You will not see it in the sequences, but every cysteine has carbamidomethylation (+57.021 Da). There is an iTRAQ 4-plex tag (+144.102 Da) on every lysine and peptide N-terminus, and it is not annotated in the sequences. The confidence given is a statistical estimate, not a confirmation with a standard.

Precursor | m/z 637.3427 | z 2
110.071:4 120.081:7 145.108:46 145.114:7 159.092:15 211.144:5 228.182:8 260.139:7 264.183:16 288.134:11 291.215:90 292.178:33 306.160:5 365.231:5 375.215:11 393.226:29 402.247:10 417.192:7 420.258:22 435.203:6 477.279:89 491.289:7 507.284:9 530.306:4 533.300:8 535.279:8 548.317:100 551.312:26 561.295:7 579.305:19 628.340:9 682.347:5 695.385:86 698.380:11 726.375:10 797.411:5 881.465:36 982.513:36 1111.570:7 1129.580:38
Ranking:
  FTWFAGEK, secure
PTMs: only the fixed ones
Formula: C57[13C]6H88N12[15N]2O14
Theoretical neutral mass: 1272.6746 Da
Error: -3.0 ppm
Matched intensity: 87%
Bonds covered: 7 of 7
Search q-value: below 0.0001
Species: Mus musculus
Order not shown by the fragments: none
Fragment ions: imm F (120.081), whole tag (145.108), imm W (159.092), internal TW-CO (260.139), a1 (264.183), internal TW (288.134), y1 (291.215), b1 (292.178), a2 (365.231), b2-H2O (375.215), b2 (393.226), y2-H2O (402.247), internal TWF-H2O (417.192), y2 (420.258), internal TWF (435.203), y3 (477.279), y4-H2O (530.306), y4 (548.317), a3 (551.312), b3-H2O (561.295), b3 (579.305), p-H2O++ (628.340), y5 (695.385), a4 (698.380), b4 (726.375), b5 (797.411), y6 (881.465), y7 (982.513)

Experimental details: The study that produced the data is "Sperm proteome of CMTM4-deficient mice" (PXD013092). Source species: Mus musculus. Digestion enzyme: trypsin. MS instrument: Q Exactive.